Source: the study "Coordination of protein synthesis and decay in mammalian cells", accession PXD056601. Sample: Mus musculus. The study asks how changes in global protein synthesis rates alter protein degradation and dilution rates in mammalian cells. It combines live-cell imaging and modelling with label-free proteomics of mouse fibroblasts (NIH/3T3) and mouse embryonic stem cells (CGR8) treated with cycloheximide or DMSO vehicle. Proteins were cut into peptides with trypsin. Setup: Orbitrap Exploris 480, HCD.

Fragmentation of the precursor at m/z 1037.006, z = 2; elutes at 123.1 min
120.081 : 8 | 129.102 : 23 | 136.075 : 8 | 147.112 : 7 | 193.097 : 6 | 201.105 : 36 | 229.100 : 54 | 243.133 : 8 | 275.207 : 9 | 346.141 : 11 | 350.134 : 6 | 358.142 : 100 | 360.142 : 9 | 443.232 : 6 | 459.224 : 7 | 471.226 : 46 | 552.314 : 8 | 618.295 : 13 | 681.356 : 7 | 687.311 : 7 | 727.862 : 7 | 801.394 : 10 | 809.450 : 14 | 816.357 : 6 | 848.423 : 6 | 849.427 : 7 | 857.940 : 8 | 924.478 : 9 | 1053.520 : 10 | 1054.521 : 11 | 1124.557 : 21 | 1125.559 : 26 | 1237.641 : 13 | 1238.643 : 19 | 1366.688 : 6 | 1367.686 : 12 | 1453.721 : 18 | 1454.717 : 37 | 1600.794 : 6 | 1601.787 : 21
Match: CLELFTELAEDKENYKK
Match confidence: 0.99
Modifications: none
Formula: C92H145N21O31S
Monoisotopic mass: 2072.0136 Da
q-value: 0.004
Precursor neutral mass: 2071.997 Da
Order not fixed by the main ion series: C1-E3, F5-T6, N14-Y15
Peaks accounted for:
  1125.559 y9 M+1
  129.102 y1-H2O
  1124.557 y9
  809.450 y6
  1237.641 y10
  346.141 b3
  1054.521 y8 M+1
  1053.520 y8
  924.478 y7
  275.207 y2
  552.314 y4
  120.081 imm. F
  136.075 imm. Y
  147.112 y1
  681.356 y5
  459.224 b4
  1366.688 y11